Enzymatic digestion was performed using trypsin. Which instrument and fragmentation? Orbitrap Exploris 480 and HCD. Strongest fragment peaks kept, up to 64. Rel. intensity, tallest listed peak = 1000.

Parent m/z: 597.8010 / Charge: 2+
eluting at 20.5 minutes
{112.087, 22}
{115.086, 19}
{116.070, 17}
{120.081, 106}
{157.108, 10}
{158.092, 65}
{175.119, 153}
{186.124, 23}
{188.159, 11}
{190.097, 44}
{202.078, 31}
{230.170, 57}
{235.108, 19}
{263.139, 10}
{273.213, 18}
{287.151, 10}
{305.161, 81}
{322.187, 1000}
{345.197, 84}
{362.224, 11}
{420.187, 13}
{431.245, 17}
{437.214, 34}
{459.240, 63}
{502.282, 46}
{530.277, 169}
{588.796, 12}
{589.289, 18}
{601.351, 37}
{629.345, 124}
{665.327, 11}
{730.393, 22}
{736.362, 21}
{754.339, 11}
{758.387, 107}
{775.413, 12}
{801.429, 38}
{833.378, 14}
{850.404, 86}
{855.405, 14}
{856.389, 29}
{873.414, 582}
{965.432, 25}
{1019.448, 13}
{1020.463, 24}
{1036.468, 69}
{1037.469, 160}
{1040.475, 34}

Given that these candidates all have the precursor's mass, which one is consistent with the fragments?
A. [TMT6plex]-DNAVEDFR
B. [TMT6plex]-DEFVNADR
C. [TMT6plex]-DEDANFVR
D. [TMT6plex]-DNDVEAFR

Choose A, [TMT6plex]-DNAVEDFR.

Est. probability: 99%
Assigned peaks: y1 (175.12), y2 (322.19), y3 (437.21), y5 (665.33), y6 (736.36), y7 (850.40), b1 (345.20), b2 (459.24), b3 (530.28), b4 (629.35), b5 (758.39), b6 (873.41), y1-H2O (157.11), y1-NH3 (158.09), y2-NH3 (305.16), y3-NH3 (420.19), y7-NH3 (833.38), b6-H2O (855.41), b6-NH3 (856.39), a2 (431.25), a3 (502.28), a4 (601.35), a5 (730.39), p-H2O++ (588.80), p-NH3++ (589.29), immonium R-NH3 (112.09), immonium F (120.08), cleaved tag (230.17)